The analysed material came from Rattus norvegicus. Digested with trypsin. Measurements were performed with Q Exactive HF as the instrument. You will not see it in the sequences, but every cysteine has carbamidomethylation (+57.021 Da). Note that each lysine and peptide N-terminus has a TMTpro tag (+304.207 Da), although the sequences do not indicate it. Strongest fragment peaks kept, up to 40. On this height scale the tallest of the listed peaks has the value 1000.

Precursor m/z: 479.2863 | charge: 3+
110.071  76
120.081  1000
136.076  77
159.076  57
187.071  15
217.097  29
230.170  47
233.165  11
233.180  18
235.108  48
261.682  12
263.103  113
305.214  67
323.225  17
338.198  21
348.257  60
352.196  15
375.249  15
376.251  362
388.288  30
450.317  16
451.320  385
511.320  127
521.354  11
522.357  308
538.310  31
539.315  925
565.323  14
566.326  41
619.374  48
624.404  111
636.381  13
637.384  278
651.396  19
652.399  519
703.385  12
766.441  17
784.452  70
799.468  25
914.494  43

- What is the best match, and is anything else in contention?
  AYIFDAK - 99%

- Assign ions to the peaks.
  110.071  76 ?
120.081  1000 imm. F
136.076  77 imm. Y
159.076  57 internal-DA-CO
187.071  15 internal-DA
217.097  29 ?
230.170  47 ?
233.165  11 ?
233.180  18 ?
235.108  48 internal-FD-CO
261.682  12 y2 2+
263.103  113 internal-FD
305.214  67 intact tag
323.225  17 ?
338.198  21 ?
348.257  60 a1
352.196  15 ?
375.249  15 ?
376.251  362 b1
388.288  30 ?
450.317  16 ?
451.320  385 y1
511.320  127 a2
521.354  11 ?
522.357  308 y2
538.310  31 ?
539.315  925 b2
565.323  14 ?
566.326  41 ?
619.374  48 y3-H2O
624.404  111 a3
636.381  13 ?
637.384  278 y3
651.396  19 ?
652.399  519 b3
703.385  12 ?
766.441  17 y4-H2O
784.452  70 y4
799.468  25 b4
914.494  43 b5

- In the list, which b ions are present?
  b1, b2, b3, b4 and b5.